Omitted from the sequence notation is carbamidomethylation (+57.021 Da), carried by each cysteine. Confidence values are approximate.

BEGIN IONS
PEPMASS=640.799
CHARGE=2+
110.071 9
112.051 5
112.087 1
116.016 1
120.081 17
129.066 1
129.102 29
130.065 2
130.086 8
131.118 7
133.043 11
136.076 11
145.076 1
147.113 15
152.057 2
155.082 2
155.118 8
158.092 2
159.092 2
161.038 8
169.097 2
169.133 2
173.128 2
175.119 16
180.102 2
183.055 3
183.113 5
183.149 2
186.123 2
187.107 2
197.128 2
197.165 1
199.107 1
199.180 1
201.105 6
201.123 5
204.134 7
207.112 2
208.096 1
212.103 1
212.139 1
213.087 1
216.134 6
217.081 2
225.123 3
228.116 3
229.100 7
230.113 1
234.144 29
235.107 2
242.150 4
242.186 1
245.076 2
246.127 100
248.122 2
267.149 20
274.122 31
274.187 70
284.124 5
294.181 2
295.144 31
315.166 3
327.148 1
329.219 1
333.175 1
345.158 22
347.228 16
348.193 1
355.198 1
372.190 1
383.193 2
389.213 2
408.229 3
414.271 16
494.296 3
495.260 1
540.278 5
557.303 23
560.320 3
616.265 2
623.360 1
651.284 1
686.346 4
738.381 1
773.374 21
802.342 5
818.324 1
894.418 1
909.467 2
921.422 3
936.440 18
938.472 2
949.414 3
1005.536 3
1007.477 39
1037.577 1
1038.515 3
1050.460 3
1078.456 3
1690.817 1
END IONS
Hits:
1. CIAYSEPADVR - near certain, 99%
Modified residues: only the fixed ones
Matched intensity: 52%
Backbone bonds with an ion: 8 of 10
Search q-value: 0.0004
Observed mass: 1279.583 Da
Stretches of unproven order: C1-I2, P7-A8
Explained peaks: 112.087 [imm R-NH3], 133.043 [a1+], 136.076 [imm Y], 158.092 [y1-NH3+], 169.097 [internal PA], 175.119 [y1+], 207.112 [internal AY-CO], 217.081 [internal SE], 235.107 [internal AY], 246.127 [a2+], 274.122 [b2+], 274.187 [y2+], 284.124 [internal PAD], 327.148 [b3-H2O+], 345.158 [b3+], 348.193 [internal IAY], 372.190 [y3-NH3+], 383.193 [internal PADV], 389.213 [y3+], 540.278 [y5-NH3+], 557.303 [y5+], 686.346 [y6+], 773.374 [y7+], 936.440 [y8+], 1007.477 [y9+]

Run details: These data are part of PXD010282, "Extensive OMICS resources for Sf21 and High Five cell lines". The study covers Spodoptera frugiperda and Trichoplusia ni. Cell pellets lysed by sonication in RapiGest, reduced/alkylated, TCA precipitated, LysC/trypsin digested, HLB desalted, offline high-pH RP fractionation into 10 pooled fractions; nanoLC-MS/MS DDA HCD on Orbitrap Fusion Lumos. Conditions of this sample: strain: Sf21; material: cells; extract: tryptic peptides, high pH reversed-phase prefractionated; method: MaxQuant Andromeda peak list, HCD FTMS. Protease for the digest: trypsin. These are deconvoluted peaks, so an ion of higher charge, the precursor included, can appear at its 1+ m/z.